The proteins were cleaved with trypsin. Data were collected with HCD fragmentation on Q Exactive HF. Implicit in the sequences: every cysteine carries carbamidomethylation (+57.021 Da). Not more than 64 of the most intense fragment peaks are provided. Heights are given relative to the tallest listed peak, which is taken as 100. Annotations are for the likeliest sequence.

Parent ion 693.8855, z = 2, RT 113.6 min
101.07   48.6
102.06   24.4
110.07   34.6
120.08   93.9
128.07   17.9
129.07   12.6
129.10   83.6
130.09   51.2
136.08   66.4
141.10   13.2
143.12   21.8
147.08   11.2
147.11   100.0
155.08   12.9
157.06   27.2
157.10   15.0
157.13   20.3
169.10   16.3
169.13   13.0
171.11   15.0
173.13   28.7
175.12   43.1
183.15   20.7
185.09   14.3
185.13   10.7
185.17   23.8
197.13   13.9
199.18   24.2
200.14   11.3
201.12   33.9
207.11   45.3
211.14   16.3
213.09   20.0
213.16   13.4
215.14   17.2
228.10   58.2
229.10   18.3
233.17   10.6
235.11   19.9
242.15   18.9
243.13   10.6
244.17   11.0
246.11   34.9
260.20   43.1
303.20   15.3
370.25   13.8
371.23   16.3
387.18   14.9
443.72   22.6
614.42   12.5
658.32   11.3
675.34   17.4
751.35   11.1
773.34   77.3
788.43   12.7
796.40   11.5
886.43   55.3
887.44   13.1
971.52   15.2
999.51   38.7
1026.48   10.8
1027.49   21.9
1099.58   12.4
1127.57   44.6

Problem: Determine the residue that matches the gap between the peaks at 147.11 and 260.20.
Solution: Between the peaks lies a gap of 113.09, matching leucine or isoleucine (L/I), for which the residue mass is 113.08.

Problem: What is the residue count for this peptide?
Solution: 12 amino acid residues.

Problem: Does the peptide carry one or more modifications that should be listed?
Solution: Nope.

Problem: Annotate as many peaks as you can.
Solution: {"Q immonium": 101.07, "E immonium": 102.06, "y1-H2O": 129.10, "y1-NH3": 130.09, "y1": 147.11, "y2": 260.20, "y3-H2O": 370.25, "y3-NH3": 371.23, "b7++": 387.18, "b8++": 443.72, "y5": 614.42, "b6": 658.32, "b7": 773.34, "b8": 886.43, "a9": 971.52, "b9": 999.51, "a10": 1099.58, "b10": 1127.57}

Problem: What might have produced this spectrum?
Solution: SREDVADLLQLK
Match confidence: 0.99

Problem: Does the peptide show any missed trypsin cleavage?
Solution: The sequence shows 1: after R2.